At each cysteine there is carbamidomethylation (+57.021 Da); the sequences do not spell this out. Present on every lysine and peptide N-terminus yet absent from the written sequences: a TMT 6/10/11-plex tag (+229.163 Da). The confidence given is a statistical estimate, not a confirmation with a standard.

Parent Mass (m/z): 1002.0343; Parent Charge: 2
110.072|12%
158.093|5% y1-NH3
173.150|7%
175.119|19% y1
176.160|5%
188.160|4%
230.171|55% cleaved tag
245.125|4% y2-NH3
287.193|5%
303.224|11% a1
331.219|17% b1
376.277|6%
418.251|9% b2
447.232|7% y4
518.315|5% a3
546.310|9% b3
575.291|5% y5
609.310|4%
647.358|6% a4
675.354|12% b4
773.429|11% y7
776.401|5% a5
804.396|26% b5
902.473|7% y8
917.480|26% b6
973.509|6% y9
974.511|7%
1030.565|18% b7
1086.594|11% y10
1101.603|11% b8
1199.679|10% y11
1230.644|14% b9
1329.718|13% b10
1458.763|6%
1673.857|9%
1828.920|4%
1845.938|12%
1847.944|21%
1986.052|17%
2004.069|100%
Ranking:
#1 TSQEELLAEVVQGQSR: 99%
PTMs: only the fixed ones
Molecular formula: C81[13C]4H144N23[15N]O31
Mass error: +0.3 ppm
Explained intensity: 59%
Bond coverage: 13 of 15
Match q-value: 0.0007
Source protein: Zinc finger CCCH domain-containing protein 14 (ZC3H14, Q6PJT7)
Location: 389-404
Protein's organism: Homo sapiens
Order not shown by the fragments: G13-S15

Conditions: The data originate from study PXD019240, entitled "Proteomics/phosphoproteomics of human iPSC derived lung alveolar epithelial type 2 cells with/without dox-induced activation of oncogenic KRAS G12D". The sample material stems from Homo sapiens. Conditions of this sample: strain: iPSC line with NKX2-1 GFP and SFTPC tdTomato reporters; material: iPSC-derived alveolar epithelial type 2 cells; genotype: doxycycline-inducible KRAS G12D in AAVS1; extract: whole proteome; tmt mix: doxycycline vs vehicle. Cleavage enzyme: trypsin. The peptides were measured on Q Exactive HF-X. Where isotope peaks gave a fragment's charge, it was converted to its singly charged m/z.